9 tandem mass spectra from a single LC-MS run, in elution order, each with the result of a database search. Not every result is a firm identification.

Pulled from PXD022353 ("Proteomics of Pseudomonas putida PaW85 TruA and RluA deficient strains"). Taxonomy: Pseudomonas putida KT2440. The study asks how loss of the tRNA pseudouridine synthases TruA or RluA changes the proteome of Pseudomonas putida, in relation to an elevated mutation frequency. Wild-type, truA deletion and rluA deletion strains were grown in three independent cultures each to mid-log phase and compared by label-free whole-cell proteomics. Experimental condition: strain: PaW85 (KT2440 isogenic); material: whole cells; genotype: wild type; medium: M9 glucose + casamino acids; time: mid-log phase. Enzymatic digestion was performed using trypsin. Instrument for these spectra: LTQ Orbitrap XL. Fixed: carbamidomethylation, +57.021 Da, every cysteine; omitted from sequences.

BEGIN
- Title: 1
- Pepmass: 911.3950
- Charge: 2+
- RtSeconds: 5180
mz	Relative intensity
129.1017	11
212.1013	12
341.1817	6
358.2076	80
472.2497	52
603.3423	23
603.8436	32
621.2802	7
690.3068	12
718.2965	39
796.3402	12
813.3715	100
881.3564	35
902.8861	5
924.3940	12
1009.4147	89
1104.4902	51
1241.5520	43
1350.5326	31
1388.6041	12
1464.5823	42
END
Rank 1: SGAAM(ox)FHYQPEDNPNK
How sure: likely, 80%
Also possible: SGSAMFHYQPEDNPNK, unlikely, 10%
More than one sequence is compatible with the scan.
Fragment ions for the first candidate: {"y3": 358.2076, "y4": 472.2497, "y7": 813.3715, "y9": 1104.4902, "y10": 1241.5520, "y10 2+": 621.2802, "y11": 1388.6041, "b7": 718.2965, "b8": 881.3564, "b9": 1009.4147, "b12": 1350.5326, "b13": 1464.5823, "y1-H2O": 129.1017, "y3-NH3": 341.1817, "y7-NH3": 796.3402, "y8-NH3": 924.3940, "precursor-NH3 2+": 902.8861, "NP internal": 212.1013}

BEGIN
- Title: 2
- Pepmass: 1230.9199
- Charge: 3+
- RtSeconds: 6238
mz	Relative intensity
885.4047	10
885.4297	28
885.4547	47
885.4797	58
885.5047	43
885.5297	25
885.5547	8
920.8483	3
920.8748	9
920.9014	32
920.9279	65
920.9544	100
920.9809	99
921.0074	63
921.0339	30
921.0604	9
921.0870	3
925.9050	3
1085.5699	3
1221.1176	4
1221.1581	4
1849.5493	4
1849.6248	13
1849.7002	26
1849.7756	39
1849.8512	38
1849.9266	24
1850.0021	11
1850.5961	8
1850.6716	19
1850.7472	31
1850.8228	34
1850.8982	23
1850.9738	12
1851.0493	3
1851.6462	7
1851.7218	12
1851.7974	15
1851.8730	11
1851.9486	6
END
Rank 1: not identified

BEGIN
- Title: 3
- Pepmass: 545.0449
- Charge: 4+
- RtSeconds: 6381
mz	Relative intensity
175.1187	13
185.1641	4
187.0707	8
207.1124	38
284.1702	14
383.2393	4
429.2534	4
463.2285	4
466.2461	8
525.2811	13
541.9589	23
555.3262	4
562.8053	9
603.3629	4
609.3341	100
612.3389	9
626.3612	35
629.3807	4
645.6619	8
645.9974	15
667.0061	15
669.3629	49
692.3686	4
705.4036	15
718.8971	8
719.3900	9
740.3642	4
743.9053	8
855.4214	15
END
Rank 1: RPVGDKLSVNGVDVMPEVHK via the M+1 peak
How sure: probable, 85%
Molecular formula: C94H158N28O29S | Cleavages seen: 6 of 19 | Protein's organism: Pseudomonas putida | Order not shown by the fragments: R1-D5, K6-D13, P16-E17, H19-K20
Fragment ions: {"y2": 284.1702, "y3": 383.2393, "y5": 609.3341, "y6": 740.3642, "b5": 525.2811, "b13 2+": 669.3629, "b14 2+": 718.8971, "PEVH internal": 463.2285}

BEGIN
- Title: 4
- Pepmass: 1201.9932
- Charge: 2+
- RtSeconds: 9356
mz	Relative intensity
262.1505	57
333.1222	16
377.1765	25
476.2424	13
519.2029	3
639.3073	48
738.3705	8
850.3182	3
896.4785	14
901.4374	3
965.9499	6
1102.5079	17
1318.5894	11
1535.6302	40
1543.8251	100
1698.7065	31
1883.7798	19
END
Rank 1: SMNWGQYGCSESNYVYVDSR via the M+1 peak
How sure: confident, 99%
Molecular formula: C102H144N28O36S2 | Cleavages seen: 12 of 19 | Protein's organism: Pseudomonas putida | Order not shown by the fragments: S1-N3, G5-Q6, G8-C9, S10-E11, S12-N13, S19-R20
Fragment ions: {"y2": 262.1505, "y3": 377.1765, "y4": 476.2424, "y5": 639.3073, "y6": 738.3705, "y7": 901.4374, "y9": 1102.5079, "y11": 1318.5894, "y13": 1535.6302, "y14": 1698.7065, "y16": 1883.7798, "b3": 333.1222, "b4": 519.2029, "b7-NH3": 850.3182}

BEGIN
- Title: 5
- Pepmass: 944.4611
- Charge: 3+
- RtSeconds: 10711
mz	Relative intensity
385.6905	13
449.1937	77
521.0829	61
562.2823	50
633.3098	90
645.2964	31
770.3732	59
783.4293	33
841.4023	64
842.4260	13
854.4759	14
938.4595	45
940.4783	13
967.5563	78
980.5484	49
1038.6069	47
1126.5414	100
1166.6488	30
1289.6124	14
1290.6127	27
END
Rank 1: ADRIIVDAIAQCSQYGEVAHALGCGR via the M+1 peak
How sure: confident, 98%
Molecular formula: C118H192N38O39S2 | Cleavages seen: 13 of 25 | Protein's organism: Pseudomonas putida | Order not shown by the fragments: A1-D7, C12-Q14, G16-E17, G23-R26
Fragment ions: {"y4": 449.1937, "y5": 562.2823, "y6": 633.3098, "y7": 770.3732, "y7 2+": 385.6905, "y8": 841.4023, "y9": 940.4783, "y11": 1126.5414, "y12": 1289.6124, "y12 2+": 645.2964, "b7": 783.4293, "b8": 854.4759, "b9": 967.5563, "b10": 1038.6069, "b11": 1166.6488, "precursor-NH3 3+": 938.4595, "y12 M+1": 1290.6127}

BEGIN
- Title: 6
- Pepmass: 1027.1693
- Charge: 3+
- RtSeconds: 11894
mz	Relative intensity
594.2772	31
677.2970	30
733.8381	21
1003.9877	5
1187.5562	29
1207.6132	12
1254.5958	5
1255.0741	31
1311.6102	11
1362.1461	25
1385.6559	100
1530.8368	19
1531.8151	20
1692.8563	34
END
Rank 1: MQMSEEYRLANILIPTPEAANSDDIQK via the M+2 peak
How sure: possible, 60%
Fragment ions: {"y11": 1187.5562, "y11 2+": 594.2772, "y13": 1385.6559, "b11 2+": 677.2970, "b12 2+": 733.8381, "b14": 1692.8563}

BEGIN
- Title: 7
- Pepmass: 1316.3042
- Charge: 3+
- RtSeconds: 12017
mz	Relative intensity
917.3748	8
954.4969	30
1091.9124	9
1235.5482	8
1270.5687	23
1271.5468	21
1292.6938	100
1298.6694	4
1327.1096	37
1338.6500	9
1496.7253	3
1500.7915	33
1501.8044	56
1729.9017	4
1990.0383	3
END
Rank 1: MNRDTSPDLHYLSGFGNEFASEALPGALPVGQNSPQK via the M+2 peak
How sure: possible, 60%
Fragment ions: {"y9": 954.4969, "y13": 1292.6938, "b8": 917.3748, "b23 2+": 1270.5687, "b24 2+": 1327.1096}

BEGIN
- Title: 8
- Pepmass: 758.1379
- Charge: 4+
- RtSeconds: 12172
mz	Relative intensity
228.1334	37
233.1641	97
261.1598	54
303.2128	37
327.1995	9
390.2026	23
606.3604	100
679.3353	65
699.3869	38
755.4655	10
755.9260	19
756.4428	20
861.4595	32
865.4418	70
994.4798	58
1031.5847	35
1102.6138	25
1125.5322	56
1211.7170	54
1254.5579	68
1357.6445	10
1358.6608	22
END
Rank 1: IACNELENLGDTSTLADPSVVQGLIDKR via the M+1 peak
How sure: possible, 55%
Fragment ions: {"y2": 303.2128, "y11": 1211.7170, "y11 2+": 606.3604, "y13 2+": 699.3869, "y14 2+": 755.9260, "VVQ internal": 327.1995}

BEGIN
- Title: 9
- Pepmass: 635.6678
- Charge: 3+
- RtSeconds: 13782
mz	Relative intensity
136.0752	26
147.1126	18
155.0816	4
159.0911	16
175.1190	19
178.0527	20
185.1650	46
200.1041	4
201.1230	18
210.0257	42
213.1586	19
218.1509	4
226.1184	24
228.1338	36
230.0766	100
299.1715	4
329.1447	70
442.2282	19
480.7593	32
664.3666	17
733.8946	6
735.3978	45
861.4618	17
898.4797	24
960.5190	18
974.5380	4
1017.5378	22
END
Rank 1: DNVLVQAFGPQAADLFAK via the M+1 peak
How sure: confident, 98%
Molecular formula: C87H134N22O26 | Cleavages seen: 9 of 17 | Protein's organism: Pseudomonas putida | Order not shown by the fragments: D1-N2, V5-F8, P10-Q11, A13-F16
Fragment ions: {"y1": 147.1126, "y2": 218.1509, "y6": 664.3666, "y7": 735.3978, "y9": 960.5190, "y9 2+": 480.7593, "y10": 1017.5378, "b2": 230.0766, "b3": 329.1447, "b4": 442.2282, "y2-NH3": 201.1230, "GP internal": 155.0816, "VL-CO internal": 185.1650, "QA internal": 200.1041, "VL internal": 213.1586, "PQ internal": 226.1184, "VQ internal": 228.1338, "VQA internal": 299.1715}